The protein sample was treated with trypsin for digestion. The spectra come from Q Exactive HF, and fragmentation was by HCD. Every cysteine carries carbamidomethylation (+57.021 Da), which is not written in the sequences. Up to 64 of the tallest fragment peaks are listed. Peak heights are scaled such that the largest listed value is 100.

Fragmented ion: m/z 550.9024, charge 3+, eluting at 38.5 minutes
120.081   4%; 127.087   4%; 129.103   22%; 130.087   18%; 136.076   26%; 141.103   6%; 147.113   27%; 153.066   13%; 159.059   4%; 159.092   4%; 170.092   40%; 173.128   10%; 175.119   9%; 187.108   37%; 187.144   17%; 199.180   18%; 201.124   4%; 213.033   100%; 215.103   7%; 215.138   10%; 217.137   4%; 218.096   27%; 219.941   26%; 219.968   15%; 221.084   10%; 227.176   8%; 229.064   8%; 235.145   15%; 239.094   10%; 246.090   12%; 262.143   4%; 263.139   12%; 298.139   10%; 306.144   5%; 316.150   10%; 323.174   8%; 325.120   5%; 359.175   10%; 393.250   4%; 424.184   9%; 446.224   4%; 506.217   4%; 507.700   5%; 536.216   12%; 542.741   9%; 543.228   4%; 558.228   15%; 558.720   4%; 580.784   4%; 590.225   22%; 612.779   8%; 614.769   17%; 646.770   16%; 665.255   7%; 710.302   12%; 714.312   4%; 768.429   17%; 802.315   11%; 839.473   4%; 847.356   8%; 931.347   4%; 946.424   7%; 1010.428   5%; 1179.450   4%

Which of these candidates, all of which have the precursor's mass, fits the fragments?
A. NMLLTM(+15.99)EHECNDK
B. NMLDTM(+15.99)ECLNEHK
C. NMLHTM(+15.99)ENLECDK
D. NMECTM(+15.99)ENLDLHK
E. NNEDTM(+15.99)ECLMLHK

Best fit: A
Count the b and y ions that match: 11 for A, 4 for B, 5 for C, 2 for D and 1 for E.

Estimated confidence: very strong
Ions assigned: [(129.103, "y1-H2O"), (130.087, "y1-NH3"), (147.113, "y1"), (218.096, "a2"), (229.064, "b2-NH3"), (246.090, "b2"), (262.143, "y2"), (359.175, "b3"), (536.216, "y4"), (558.228, "y9-CH4SO++"), (590.225, "y9++"), (614.769, "y10-CH4SO++"), (646.770, "y10++"), (665.255, "y5"), (802.315, "y6"), (931.347, "y7"), (1179.450, "y9")]